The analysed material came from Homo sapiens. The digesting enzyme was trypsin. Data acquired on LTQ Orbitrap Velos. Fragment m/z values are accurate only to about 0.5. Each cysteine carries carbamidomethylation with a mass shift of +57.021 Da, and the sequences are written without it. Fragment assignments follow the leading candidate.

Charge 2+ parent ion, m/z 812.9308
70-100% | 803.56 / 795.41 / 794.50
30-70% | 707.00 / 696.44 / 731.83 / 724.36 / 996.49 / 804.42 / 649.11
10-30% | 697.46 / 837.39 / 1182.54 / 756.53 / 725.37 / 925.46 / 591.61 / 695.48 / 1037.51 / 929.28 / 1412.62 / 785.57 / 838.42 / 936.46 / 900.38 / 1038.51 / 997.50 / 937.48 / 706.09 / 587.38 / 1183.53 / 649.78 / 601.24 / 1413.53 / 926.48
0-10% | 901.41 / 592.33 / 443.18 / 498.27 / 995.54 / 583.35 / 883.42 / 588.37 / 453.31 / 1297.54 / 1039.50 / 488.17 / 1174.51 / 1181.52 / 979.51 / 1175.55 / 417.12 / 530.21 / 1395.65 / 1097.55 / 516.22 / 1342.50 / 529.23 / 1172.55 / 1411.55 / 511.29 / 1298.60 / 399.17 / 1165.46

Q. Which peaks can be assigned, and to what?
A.
803.56 precursor-H2O++
707.00 y12++
696.44 y6
996.49 y9
649.11 y11++
697.46 y6 isotope
1182.54 y10
756.53 y13++
925.46 y8
929.28 b8
1412.62 y12
997.50 y9 isotope
1183.53 y10 isotope
601.24 a5
1413.53 y12 isotope
926.48 y8 isotope
443.18 b4
453.31 y4
1297.54 y11
979.51 y9-NH3
1395.65 y12-NH3
1342.50 b12
1172.55 b10
1298.60 y11 isotope
1165.46 y10-NH3

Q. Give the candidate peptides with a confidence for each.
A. IVDDWANDGWGLK[Label:2H(4)]K[Label:2H(4)] [0.99]